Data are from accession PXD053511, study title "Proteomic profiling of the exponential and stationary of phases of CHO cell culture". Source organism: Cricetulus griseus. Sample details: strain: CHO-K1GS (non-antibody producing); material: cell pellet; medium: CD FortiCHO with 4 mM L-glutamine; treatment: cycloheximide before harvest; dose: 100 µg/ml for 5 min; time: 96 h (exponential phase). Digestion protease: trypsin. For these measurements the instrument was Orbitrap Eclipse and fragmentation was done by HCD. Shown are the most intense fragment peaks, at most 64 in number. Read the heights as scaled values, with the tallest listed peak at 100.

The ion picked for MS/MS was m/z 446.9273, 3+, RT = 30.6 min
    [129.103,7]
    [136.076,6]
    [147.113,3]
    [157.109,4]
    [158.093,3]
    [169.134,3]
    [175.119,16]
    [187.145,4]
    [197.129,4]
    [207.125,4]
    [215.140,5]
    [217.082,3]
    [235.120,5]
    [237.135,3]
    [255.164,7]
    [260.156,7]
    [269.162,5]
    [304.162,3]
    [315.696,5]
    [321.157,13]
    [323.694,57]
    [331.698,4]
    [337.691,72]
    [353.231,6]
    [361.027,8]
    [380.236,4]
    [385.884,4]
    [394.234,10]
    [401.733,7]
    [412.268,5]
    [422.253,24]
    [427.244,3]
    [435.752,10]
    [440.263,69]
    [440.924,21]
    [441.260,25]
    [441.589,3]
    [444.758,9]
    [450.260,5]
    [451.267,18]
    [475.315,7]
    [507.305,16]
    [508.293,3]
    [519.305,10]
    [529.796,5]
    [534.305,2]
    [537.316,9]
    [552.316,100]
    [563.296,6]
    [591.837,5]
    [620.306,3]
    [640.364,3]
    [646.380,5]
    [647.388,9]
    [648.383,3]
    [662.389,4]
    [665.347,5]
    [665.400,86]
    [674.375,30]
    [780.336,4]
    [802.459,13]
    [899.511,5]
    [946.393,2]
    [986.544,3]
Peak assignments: 175.119 y1, 451.267 y3, 552.316 y4, 665.400 y5, 802.459 y6, 401.733 y6^2+, 899.511 y7, 450.260 y7^2+, 986.544 y8, 591.837 y10^2+, 353.231 b3, 440.263 b4, 537.316 b5, 269.162 b5^2+, 674.375 b6, 337.691 b6^2+, 394.234 b7^2+, 444.758 b8^2+, 157.109 y1-H2O, 158.093 y1-NH3, 321.157 y2-NH3, 534.305 y4-H2O, 647.388 y5-H2O, 237.135 b2-NH3, 422.253 b4-H2O, 519.305 b5-H2O, 260.156 b5-H2O^2+, 435.752 b8-H2O^2+, 412.268 a4, 646.380 a6, 440.924 precursor-H2O^3+, 169.134 PV-CO internal, 187.145 LT-CO internal, 197.129 PV internal, 207.125 PH-CO internal, 215.140 LT internal, 235.120 PH internal, 136.076 immonium Y, 441.260 precursor-H2O^3+ M+1
First choice: RPVSPHLTIYR - secure
Chemical formula: C61H99N19O15
Calculated mass: 1337.7568 Da
Intensity explained: 79%
Bond coverage: 8 of 10
Precursor neutral mass: 1337.760 Da